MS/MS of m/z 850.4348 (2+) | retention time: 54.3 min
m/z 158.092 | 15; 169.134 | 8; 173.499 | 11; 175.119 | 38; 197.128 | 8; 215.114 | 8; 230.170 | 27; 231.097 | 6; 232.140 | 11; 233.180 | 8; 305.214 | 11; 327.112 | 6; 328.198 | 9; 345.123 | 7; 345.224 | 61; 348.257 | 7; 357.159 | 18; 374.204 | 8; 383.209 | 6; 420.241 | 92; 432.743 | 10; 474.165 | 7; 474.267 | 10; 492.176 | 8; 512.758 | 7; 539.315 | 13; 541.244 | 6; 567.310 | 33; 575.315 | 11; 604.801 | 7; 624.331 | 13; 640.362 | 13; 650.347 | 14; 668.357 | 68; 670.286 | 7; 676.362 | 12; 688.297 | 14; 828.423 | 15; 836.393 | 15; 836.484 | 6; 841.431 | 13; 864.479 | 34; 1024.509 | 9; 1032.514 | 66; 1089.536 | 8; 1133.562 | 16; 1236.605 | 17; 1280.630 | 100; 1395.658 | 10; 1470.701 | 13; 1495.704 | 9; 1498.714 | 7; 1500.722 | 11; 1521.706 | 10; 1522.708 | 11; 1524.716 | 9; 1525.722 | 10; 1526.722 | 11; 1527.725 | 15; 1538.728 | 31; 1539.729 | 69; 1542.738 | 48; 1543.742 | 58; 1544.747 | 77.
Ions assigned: 175.119 (y1); 232.140 (y2); 345.224 (y3); 474.267 (y4); 575.315 (y5); 676.362 (y6); 836.393 (y7); 1032.514 (y9); 1133.562 (y10); 1280.630 (y11); 420.241 (b1); 567.310 (b2); 668.357 (b3); 864.479 (b5); 1024.509 (b6); 158.092 (y1-NH3); 215.114 (y2-NH3); 328.198 (y3-NH3); 650.347 (b3-H2O); 539.315 (a2); 640.362 (a3); 836.484 (a5); 841.431 (precursor-H2O++); 169.134 (internal-PV-CO); 197.128 (internal-PV); 231.097 (internal-TE); 357.159 (internal-PVC[+57.0215]); 492.176 (internal-C[+57.0215]TTE); 688.297 (internal-PVC[+57.0215]TTE); 305.214 (cleaved tag)
Peptide candidates: {"[+304.2071]-DFTPVC[+57.0215]TTELGR": "99%"}
Monoisotopic mass: 1698.8572 Da
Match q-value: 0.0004
Species: Rattus norvegicus
Precursor neutral mass: 1698.855 Da

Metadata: In terms of species, the sample is from Rattus norvegicus. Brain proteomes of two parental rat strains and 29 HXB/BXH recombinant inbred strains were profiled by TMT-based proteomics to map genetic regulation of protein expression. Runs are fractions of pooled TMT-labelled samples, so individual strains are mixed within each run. Experimental condition: material: whole brain. The protein sample was treated with trypsin for digestion. Fragmentation was carried out by HCD, with Orbitrap Fusion as the instrument.